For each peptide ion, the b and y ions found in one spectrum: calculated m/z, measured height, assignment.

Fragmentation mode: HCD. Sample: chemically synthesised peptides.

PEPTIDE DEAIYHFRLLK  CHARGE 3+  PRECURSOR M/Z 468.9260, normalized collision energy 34
147.113(92.0) y1
187.144(4.0) y3 2+
245.077(75.0) b2
260.197(24.0) y2
316.114(15.0) b3
338.729(4.0) y5 2+
407.258(89.0) y6 2+
488.790(82.0) y7 2+
529.382(13.0) y4
545.332(33.0) y8 2+
580.851(100.0) y9 2+
645.372(8.0) y10 2+
676.450(60.0) y5
813.509(45.0) y6
976.573(30.0) y7

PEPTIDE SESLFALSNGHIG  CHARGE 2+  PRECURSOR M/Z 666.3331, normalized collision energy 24
189.123(2.0) y2
217.082(44.0) b2
304.114(42.0) b3
326.182(5.0) y3
383.204(10.0) y4
417.198(20.0) b4
458.238(6.0) y9 2+
497.247(18.0) y5
558.296(8.0) y11 2+
564.266(20.0) b5
572.275(6.0) b11 2+
584.279(84.0) y6
628.817(5.0) b12 2+
635.304(15.0) b6
697.363(69.0) y7
748.388(13.0) b7
768.400(98.0) y8
835.420(4.0) b8
915.468(100.0) y9
1028.552(15.0) y10
1115.584(37.0) y11

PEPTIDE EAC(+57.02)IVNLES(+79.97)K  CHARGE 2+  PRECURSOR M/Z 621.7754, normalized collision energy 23
147.113(3.0) y1
201.087(11.0) b2
314.111(9.0) y2
361.118(30.0) b3
443.154(8.0) y3
474.202(12.0) b4
521.736(42.0) y8 2+
556.238(20.0) y4
557.254(8.0) y9 2+
573.270(23.0) b5
670.281(86.0) y5
687.313(2.0) b6
769.349(100.0) y6
800.397(2.0) b7
882.433(42.0) y7
1042.464(21.0) y8

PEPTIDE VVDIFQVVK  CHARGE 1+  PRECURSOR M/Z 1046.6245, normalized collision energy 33
147.113(9.0) y1
199.144(14.0) b2
246.181(10.0) y2
314.171(100.0) b3
345.250(21.0) y3
427.255(60.0) b4
473.308(23.0) y4
574.324(36.0) b5
620.377(40.0) y5
702.382(71.0) b6
733.461(24.0) y6
801.451(49.0) b7
848.488(14.0) y7
900.519(6.0) b8
947.556(3.0) y8

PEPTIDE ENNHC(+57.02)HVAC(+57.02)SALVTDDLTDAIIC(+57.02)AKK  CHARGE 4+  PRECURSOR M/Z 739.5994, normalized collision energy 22
446.180(33.3) b7 2+
481.698(66.7) b8 2+
561.714(33.3) b9 2+
619.360(33.3) y5
640.748(66.7) b11 2+
697.290(66.7) b12 2+
732.374(66.7) y13 2+
746.825(66.7) b13 2+
781.908(100.0) y14 2+
838.450(66.7) y15 2+
912.375(66.7) b16 2+
917.485(33.3) y17 2+
918.508(66.7) y8
997.500(66.7) y18 2+
1019.555(33.3) y9
1033.019(66.7) y19 2+

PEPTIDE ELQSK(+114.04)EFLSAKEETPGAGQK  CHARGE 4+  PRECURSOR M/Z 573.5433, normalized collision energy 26
147.113(13.0) y1
243.134(8.0) b2
279.156(83.0) y6 2+
329.680(6.0) y7 2+
332.193(5.0) y3
371.193(7.0) b3
403.230(5.0) y4
460.251(30.0) y5
522.770(9.0) y10 2+
545.282(15.0) b8 2+
557.304(75.0) y6
558.288(27.0) y11 2+
601.804(100.0) y12 2+
640.994(17.0) y17 3+
658.352(73.0) y7
683.680(11.0) y18 3+
721.374(8.0) y19 3+
731.880(35.0) y14 2+
787.394(15.0) y8
796.402(24.0) y15 2+
867.931(8.0) b14 2+
916.437(14.0) y9
917.471(7.0) y16 2+
976.473(9.0) b7

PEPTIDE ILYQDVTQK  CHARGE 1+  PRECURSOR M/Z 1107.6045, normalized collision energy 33
147.113(9.0) y1
227.175(55.0) b2
275.171(16.0) y2
376.219(100.0) y3
390.239(27.0) b3
475.287(54.0) y4
518.297(16.0) b4
590.314(56.0) y5
633.324(72.0) b5
718.373(30.0) y6
732.393(21.0) b6
833.440(13.0) b7
881.436(55.0) y7
961.499(4.0) b8
994.520(12.0) y8

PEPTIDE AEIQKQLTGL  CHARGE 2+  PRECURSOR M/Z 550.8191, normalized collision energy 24
132.102(12.0) y1
189.123(61.0) y2
201.087(66.0) b2
290.171(40.0) y3
314.171(22.0) b3
394.237(3.0) y7 2+
403.255(7.0) y4
406.237(4.0) b7 2+
442.230(13.0) b4
450.779(100.0) y8 2+
456.761(22.0) b8 2+
485.272(13.0) b9 2+
515.301(3.0) y9 2+
531.314(9.0) y5
570.325(5.0) b5
659.409(54.0) y6
698.383(13.0) b6
787.467(66.0) y7
811.467(47.0) b7
900.551(56.0) y8
912.515(50.0) b8
969.536(16.0) b9

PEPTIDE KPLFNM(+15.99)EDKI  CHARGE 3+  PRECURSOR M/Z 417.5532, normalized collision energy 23
132.102(27.0) y1
226.155(30.0) b2
260.197(25.0) y2
300.679(14.0) b5 2+
326.155(39.0) y5 2+
339.239(53.0) b3
374.197(38.0) b6 2+
375.224(81.0) y3
383.176(20.0) y6 2+
438.718(6.0) b7 2+
456.710(12.0) y7 2+
496.231(4.0) b8 2+
504.266(86.0) y4
513.252(6.0) y8 2+
560.279(10.0) b9 2+
561.779(15.0) y9 2+
600.350(100.0) b5
651.302(32.0) y5
747.386(11.0) b6
765.345(9.0) y6
876.428(3.0) b7
991.455(12.0) b8

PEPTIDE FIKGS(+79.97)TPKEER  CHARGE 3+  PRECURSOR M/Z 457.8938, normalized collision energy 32
175.119(58.0) y1
261.160(37.0) b2
304.162(74.0) y2
329.680(43.0) y5 2+
380.203(12.0) y6 2+
433.204(58.0) y3
556.261(42.0) y9 2+
561.299(47.0) y4
612.803(10.0) y10 2+
658.352(100.0) y5
759.400(37.0) y6

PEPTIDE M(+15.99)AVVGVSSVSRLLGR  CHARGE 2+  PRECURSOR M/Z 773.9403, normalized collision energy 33
175.119(76.0) y1
219.080(48.0) b2
232.140(25.0) y2
318.148(100.0) b3
458.309(22.0) y4
487.791(16.0) y9 2+
565.836(16.0) y11 2+
615.370(31.0) y12 2+
700.423(32.0) y14 2+
887.542(19.0) y8
974.574(28.0) y9
1130.664(37.0) y11
1229.732(31.0) y12

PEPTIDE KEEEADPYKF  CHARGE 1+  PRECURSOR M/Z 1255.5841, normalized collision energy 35
258.145(4.0) b2
294.181(28.0) y2
387.187(5.0) b3
457.245(6.0) y3
516.230(5.0) b4
554.297(41.0) y4
587.267(14.0) b5
669.324(7.0) y5
702.294(100.0) b6
740.361(5.0) y6
799.347(2.0) b7
869.404(3.0) y7
962.410(13.0) b8
998.447(4.0) y8
1090.505(12.0) b9
1127.489(2.0) y9

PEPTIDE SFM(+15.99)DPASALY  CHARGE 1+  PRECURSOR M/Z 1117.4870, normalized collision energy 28
235.108(3.0) b2
295.165(3.0) y2
382.143(9.0) b3
453.234(2.0) y4
497.170(44.0) b4
594.223(10.0) b5
621.324(75.0) y6
665.260(42.0) b6
736.351(8.0) y7
752.292(47.0) b7
823.329(100.0) b8
883.387(4.0) y8
936.413(68.0) b9